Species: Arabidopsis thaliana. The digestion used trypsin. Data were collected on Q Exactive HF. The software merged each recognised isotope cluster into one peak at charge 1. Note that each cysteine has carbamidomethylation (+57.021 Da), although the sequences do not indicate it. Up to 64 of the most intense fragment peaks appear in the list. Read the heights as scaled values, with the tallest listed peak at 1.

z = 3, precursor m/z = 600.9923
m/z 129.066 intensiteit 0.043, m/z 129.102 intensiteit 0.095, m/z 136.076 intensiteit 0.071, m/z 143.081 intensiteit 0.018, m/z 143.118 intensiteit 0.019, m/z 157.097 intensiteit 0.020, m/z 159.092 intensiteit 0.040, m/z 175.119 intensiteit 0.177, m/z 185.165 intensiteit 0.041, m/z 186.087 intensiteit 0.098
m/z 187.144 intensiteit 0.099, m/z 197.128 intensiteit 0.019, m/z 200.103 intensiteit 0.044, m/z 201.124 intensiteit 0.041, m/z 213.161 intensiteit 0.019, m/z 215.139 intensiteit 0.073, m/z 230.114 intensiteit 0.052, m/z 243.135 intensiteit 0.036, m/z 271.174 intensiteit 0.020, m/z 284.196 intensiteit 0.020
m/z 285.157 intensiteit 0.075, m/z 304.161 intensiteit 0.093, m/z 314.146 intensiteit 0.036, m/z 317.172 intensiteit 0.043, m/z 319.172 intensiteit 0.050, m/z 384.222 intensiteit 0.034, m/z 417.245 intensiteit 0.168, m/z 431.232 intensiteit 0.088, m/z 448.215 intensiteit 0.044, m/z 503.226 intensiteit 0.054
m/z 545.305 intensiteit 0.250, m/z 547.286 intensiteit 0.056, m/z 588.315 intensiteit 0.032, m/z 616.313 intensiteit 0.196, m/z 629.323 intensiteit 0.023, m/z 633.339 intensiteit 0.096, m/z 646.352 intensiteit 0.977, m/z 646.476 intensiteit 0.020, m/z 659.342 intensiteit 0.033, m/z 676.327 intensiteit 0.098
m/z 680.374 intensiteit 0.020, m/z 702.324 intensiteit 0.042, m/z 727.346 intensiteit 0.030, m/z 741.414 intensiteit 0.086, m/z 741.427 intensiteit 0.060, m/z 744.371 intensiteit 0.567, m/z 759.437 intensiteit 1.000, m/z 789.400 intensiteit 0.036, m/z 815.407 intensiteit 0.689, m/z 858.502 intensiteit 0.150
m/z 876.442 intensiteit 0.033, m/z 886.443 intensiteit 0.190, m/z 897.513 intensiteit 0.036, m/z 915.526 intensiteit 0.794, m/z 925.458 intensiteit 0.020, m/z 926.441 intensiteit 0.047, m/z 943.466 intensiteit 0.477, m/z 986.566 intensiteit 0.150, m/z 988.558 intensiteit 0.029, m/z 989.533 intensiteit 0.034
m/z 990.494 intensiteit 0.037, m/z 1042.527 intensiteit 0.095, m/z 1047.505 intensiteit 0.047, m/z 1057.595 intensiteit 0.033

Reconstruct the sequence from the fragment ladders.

The precursor ion at m/z 600.9923 carries charge 3+, so its neutral mass is 1799.955 Da.

y series, C-terminal end first, starting from the mass of water plus a proton (19.018):
y1 175.119: +156.101 = R
y2 304.161: +129.042 = E
y3 417.245: +113.084 = L/I
y4 545.305: +128.060 = Q
y5 646.352: +101.047 = T
y6 759.437: +113.085 = L/I
y7 858.502: +99.065 = V
y8 915.526: +57.024 = G
y9 986.566: +71.040 = A
y10 1057.595: +71.029 = A
MH+ - last y ion: 743.37 = unidentified residues

Starting from a proton (1.007), the b series reads from the N-terminus:
b? 284.196: +283.189 = unidentified residues
b? 431.232: +147.036 = M(+15.99)
b? 616.313: +185.081 = tentatively A + N, or G + Q, order unknown
b? 744.371: +128.058 = Q
b? 815.407: +71.036 = A
b? 886.443: +71.036 = A
b? 943.466: +57.023 = G
b? 1042.527: +99.061 = V

So far the sequence reads [gap 283.189]M[+15.9949][gap 185.081]QAAGVLTQLER, with masses in place of the unread parts. L stands for leucine or isoleucine, which have the same mass.

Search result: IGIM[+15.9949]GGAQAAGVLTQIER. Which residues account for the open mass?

The gap of 283.189 is IGI, calculated 283.190.
The gap of 185.081 is GGA, calculated 185.080.
Total: 1799.956 Da calculated, 1799.955 Da from the precursor.

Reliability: 99%
Annotated peaks: 759.437 (y(6)) | 646.352 (y(5)) | 915.526 (y(8)) | 815.407 (b(9)) | 744.371 (b(8)) | 943.466 (b(11)) | 545.305 (y(4)) | 616.313 (b(7)) | 886.443 (b(10)) | 175.119 (y(1)) | 417.245 (y(3)) | 986.566 (y(9)) | 858.502 (y(7)) | 187.144 (internal LT-CO) | 186.087 (internal GGA) | 129.102 (internal GV-CO) | 1042.527 (b(12)) | 304.161 (y(2)) | 431.232 (b(4)) | 215.139 (internal LT) | 741.427 (y(6)-H2O) | 230.114 (internal TQ) | 926.441 (b(11)-NH3) | 200.103 (internal AQ) | 129.066 (internal GA) | 185.165 (internal VL-CO) | 243.135 (internal IE) | 897.513 (y(8)-H2O) | 314.146 (internal GGAQ) | 1057.595 (y(10)) | 588.315 (a(7)) | 727.346 (b(8)-NH3) | 629.323 (y(5)-NH3) | 925.458 (b(11)-H2O) | 284.196 (b(3)) | 680.374 (b(8)-CH4SO) | 157.097 (internal GV) | 197.128 (internal LT-H2O) | 143.118 (a(2)) | 213.161 (internal VL) | 143.081 (internal AA)